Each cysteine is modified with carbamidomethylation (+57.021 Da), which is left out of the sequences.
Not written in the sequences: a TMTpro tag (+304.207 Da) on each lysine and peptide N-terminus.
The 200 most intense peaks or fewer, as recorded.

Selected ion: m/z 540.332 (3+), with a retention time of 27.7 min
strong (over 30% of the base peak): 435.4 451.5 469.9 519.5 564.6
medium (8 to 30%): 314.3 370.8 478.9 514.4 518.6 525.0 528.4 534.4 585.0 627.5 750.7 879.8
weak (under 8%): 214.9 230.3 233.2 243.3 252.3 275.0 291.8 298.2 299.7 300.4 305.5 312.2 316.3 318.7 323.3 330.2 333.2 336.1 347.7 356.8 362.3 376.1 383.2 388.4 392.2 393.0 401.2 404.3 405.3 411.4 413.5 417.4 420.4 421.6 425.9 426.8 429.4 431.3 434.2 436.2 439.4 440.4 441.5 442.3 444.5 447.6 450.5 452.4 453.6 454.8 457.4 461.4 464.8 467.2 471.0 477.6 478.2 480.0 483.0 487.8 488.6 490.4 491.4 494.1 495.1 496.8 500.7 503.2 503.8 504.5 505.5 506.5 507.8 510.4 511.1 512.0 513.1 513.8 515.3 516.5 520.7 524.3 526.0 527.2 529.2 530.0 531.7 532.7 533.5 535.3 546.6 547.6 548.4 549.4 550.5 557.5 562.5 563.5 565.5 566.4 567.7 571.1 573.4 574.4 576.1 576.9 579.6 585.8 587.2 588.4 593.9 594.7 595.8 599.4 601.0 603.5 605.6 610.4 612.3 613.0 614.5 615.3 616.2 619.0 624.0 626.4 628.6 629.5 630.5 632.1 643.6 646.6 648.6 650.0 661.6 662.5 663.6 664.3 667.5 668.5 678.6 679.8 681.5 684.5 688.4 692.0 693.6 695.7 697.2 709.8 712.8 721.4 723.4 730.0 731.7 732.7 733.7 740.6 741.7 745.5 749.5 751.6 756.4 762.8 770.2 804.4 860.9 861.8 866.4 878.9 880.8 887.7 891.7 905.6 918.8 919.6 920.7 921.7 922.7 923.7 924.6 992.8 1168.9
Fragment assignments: 451.5 y1, 564.6 y2, 663.6 y3, 750.7 y4, 879.8 y5, 490.4 b2, 627.5 b3, 314.3 b3^2, 370.8 b4^2, 435.4 b5^2, 478.9 b6^2, 528.4 b7^2, 585.0 b8^2, 732.7 y4-H2O, 469.9 b6-H2O^2, 519.5 b7-H2O^2, 534.4 parent-H2O^3, 452.4 y1 13C, 491.4 b2 13C, 628.6 b3 13C, 733.7 y4-H2O 13C, 751.6 y4 13C, 880.8 y5 13C
Likeliest peptide: ANHIESVIK
Posterior probability: 99%
Other possibilities: n/a
Elemental formula: C60[13C]14H125N15[15N]4O20
Theoretical neutral mass: 1617.9699 Da
Backbone bonds with an ion: 7 of 8
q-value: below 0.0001
Protein match: Beta/gamma crystallin domain-containing protein 1 (CRYBG1, Q9Y4K1)
Location: 1370-1378
Species: Homo sapiens

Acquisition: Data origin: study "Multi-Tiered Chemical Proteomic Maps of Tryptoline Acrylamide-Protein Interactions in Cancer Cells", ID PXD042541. This sample is of Homo sapiens origin. Sample details: strain: Ramos; material: cells. Cleaved with trypsin. Fragmentation was done with CID. The fragment scans are low resolution (about ±0.5 m/z).